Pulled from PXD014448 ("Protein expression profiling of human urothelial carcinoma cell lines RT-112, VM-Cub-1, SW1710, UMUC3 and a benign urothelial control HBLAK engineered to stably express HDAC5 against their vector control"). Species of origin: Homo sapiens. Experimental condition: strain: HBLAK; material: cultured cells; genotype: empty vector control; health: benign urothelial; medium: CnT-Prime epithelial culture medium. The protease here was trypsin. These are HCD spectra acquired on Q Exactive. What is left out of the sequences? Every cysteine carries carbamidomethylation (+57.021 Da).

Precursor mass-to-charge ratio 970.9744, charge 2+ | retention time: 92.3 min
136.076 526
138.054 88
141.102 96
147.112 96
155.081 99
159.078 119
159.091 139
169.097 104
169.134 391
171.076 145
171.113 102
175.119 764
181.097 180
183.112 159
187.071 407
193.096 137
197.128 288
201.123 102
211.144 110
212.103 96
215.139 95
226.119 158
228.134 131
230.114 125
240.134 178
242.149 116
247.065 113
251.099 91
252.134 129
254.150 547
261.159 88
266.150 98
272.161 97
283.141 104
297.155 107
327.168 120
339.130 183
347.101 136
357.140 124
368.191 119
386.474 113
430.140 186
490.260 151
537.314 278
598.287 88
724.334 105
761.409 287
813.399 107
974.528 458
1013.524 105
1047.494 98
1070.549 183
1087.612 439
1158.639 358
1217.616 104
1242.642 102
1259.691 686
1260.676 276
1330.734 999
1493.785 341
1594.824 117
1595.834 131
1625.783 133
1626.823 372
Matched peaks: 136.076 = imm Y | 159.078 = a2 | 171.113 = internal VA | 175.119 = y1 | 183.112 = internal SL-H2O | 187.071 = b2 | 201.123 = internal SL | 228.134 = internal LN | 254.150 = internal ASL-H2O | 272.161 = internal ASL | 347.101 = b3 | 430.140 = b4-H2O | 490.260 = y4 | 761.409 = y7 | 974.528 = y9 | 1087.612 = y10 | 1158.639 = y11 | 1259.691 = y12 | 1330.734 = y13 | 1493.785 = y14 | 1594.824 = y15 | 1595.834 = y15 M+1
Best candidate: DACTYATALNVASLSVER
Estimated confidence: 0.99
Calculated mass: 1939.9309 Da
Error: +1.7 ppm
Order not fixed by the main ion series: D1-A2, N10-V11, A12-L14, S15-E17